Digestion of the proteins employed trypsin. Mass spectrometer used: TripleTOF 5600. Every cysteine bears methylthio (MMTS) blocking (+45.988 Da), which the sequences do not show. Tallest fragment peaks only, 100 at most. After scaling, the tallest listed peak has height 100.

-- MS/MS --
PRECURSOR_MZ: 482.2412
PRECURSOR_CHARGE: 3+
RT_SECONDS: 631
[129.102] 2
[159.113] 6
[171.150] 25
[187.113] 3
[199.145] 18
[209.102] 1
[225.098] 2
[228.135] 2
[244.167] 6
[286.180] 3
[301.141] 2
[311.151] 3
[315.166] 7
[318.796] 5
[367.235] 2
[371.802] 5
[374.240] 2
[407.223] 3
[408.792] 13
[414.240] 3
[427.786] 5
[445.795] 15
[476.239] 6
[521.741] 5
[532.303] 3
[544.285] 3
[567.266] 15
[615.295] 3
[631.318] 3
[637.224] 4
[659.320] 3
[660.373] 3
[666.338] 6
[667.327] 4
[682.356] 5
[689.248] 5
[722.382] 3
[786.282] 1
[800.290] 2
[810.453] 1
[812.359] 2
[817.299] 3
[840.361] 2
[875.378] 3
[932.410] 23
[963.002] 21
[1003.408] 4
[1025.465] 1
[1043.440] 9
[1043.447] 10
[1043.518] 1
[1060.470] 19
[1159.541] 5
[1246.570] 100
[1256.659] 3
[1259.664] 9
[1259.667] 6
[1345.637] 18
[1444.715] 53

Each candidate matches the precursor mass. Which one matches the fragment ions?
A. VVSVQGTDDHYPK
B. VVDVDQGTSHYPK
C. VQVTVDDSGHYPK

A
Matched ions (b and y): 12 for A, 7 for B and 5 for C.

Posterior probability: 99%
Labelled peaks: y1-H2O (129.102), a2 (171.150), b2 (199.145), int(VQ) (228.135), y2 (244.167), b3 (286.180), int(SVQ) (315.166), b4-H2O (367.235), y3 (407.223), precursor-H2O^3 (476.239), y9-H2O^2 (521.741), y4 (544.285), y5 (659.320), y7 (875.378), y8 (932.410), y9-NH3 (1043.440), y9 (1060.470), y10 (1159.541), y11 (1246.570), y12 (1345.637), precursor (1444.715)